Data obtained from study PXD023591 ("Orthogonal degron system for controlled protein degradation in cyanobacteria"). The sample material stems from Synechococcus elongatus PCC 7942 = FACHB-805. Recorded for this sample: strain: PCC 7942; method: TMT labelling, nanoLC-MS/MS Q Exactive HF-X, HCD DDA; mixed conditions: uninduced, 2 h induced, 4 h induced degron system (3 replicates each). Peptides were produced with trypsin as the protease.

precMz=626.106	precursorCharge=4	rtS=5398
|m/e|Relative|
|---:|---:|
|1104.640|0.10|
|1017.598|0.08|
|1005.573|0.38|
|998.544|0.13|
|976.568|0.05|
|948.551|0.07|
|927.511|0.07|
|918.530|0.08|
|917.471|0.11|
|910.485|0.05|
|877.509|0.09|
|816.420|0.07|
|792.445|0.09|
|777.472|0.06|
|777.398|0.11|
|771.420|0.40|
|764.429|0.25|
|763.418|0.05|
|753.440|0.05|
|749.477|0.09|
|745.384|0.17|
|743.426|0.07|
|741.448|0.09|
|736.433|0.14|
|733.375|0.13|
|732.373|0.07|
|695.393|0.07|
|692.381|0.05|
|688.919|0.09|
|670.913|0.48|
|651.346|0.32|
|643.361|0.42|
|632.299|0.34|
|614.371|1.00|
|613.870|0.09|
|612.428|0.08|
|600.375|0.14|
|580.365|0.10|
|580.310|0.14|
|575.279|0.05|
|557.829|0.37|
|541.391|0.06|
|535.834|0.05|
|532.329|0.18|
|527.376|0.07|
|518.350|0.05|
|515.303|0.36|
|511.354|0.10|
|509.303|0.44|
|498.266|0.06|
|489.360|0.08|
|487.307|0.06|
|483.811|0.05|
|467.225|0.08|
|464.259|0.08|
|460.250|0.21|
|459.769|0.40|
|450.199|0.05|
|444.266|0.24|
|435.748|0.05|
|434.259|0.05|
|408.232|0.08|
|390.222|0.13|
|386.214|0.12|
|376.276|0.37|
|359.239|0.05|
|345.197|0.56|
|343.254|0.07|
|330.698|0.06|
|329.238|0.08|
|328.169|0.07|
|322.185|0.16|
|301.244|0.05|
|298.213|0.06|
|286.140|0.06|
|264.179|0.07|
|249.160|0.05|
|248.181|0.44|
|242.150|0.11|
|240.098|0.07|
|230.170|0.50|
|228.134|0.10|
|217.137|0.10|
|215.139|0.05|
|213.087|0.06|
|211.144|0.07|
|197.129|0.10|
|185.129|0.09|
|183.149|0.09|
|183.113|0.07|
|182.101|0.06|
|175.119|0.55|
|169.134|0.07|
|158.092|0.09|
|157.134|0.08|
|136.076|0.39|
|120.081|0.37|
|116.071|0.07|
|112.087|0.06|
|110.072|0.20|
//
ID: (tmt)-K(tmt)ESDVPIIMLTALGDVADR
Estimated confidence: high
Competing matches: -
Theoretical neutral mass: 2500.3977 Da; Bonds covered: 13 of 18; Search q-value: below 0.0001; Measured neutral mass: 2500.395 Da; Residues the ladder does not order: K1-D4, V16-D18
Peak identities: 614.371 -> b7^2+ | 175.119 -> y1 | 230.170 -> cleaved tag | 670.913 -> b8^2+ | 509.303 -> b5^2+ | 459.769 -> b4^2+ | 557.829 -> b6^2+ | 632.299 -> y6 | 460.250 -> y4 | 745.384 -> y7 | 736.433 -> b9^2+ | 917.471 -> y9 | 242.150 -> ALG internal | 792.445 -> y15^2+ | 158.092 -> y1-NH3 | 1017.598 -> b5 | 918.530 -> b4 | 816.420 -> y8 | 286.140 -> LGD internal | 112.087 -> imm R-NH3 | 575.279 -> y5
Another precursor seems to contribute: (tmt)-VDAQQVGALIALYER, charge 3, m/z 625.69; its peaks: 444.266 -> b2 | 467.225 -> y3 | 515.303 -> b3 | 580.310 -> y4 | 643.361 -> b4 | 651.346 -> y5 | 764.429 -> y6 | 771.420 -> b5 | 877.509 -> y7 | 927.511 -> b7 | 948.551 -> y8 | 998.544 -> b8 | 1005.573 -> y9 | 1104.640 -> y10